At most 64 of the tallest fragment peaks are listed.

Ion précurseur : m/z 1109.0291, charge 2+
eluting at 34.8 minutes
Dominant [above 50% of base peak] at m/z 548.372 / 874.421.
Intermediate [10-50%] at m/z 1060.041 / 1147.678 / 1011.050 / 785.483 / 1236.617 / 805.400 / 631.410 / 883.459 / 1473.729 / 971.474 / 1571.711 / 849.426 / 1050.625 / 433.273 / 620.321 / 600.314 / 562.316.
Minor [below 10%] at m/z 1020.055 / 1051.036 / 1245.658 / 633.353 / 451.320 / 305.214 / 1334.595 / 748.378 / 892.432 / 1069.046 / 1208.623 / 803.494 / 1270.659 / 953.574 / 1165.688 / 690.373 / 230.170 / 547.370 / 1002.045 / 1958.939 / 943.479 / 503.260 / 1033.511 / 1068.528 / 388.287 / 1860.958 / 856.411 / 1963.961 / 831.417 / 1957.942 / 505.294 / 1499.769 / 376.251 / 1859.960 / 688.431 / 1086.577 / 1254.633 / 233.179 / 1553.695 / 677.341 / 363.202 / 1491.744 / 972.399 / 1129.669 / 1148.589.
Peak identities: y1 at 451.320 | y2 at 548.372 | y5 at 883.459 | y9 at 1245.658 | b1 at 433.273 | b2 at 562.316 | b3 at 633.353 | b4 at 690.373 | b5 at 805.400 | b6 at 972.399 | b10 at 1334.595 | y3-H3PO4 at 631.410 | y4-H3PO4 at 688.431 | y5-H3PO4 at 785.483 | y7-H3PO4 at 953.574 | y8-H3PO4 at 1050.625 | y9-H3PO4 at 1147.678 | b6-H3PO4 at 874.421 | b7-H3PO4 at 971.474 | b8-H3PO4 at 1068.528 | b10-H3PO4 at 1236.617 | b13-H3PO4 at 1571.711 | precursor-H3PO4(2+) at 1060.041 | internal-PPPA at 363.202 | cleaved tag at 305.214
Matches:
#1 [+304.2071]-QEAGDS[+79.9663]PPPAPGT[+79.9663]PK[+304.2071] (99%)
Modifications: a TMTpro tag on the N-terminus, phosphorylation on S6, phosphorylation on T13 and a TMTpro tag on K15
Monoisotopic mass: 2216.0413 Da
Intensity explained: 67%
Bonds covered: 9 of 14
Taxon: Homo sapiens

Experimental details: The analysed material came from Homo sapiens. The sample: run type: fraction series; extract: Fe-NTA phosphopeptide enrichment; fraction: 7. The digest was prepared with trypsin. Spectra were recorded on Orbitrap Ascend using HCD fragmentation.